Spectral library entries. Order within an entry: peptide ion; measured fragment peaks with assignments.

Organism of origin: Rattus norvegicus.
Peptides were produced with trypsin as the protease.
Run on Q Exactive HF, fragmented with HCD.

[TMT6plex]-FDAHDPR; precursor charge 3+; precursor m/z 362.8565
1. 110.072(95) (imm. H)
2. 112.087(14) (imm. R-NH3)
3. 115.087(7)
4. 116.071(6)
5. 120.081(15) (imm. F)
6. 136.075(5)
7. 157.134(7)
8. 158.092(8) (y(1)-NH3)
9. 175.119(54) (y(1))
10. 209.104(7) (int(AH))
11. 217.229(13)
12. 220.634(6)
13. 230.171(22) (tag ion)
14. 248.181(8)
15. 253.093(11) (int(HD))
16. 255.145(6) (y(2)-NH3)
17. 262.632(5) (y(4)^2+)
18. 272.172(100) (y(2))
19. 298.686(11)
20. 324.131(7) (int(DAH))
21. 324.687(11)
22. 336.687(5)
23. 343.208(13)
24. 343.530(6)
25. 376.275(11)
26. 377.238(10) (b(1))
27. 390.292(12)
28. 408.198(7) (b(5)^2+)
29. 440.263(20)
30. 443.260(5)
31. 465.758(6)
32. 466.254(7)
33. 477.970(4)
34. 492.266(61) (b(2))
35. 509.294(8)
36. 535.306(5) (a(3))
37. 539.342(9)
38. 563.303(28) (b(3))
39. 631.341(6)
40. 703.473(6)
P(correct): 98%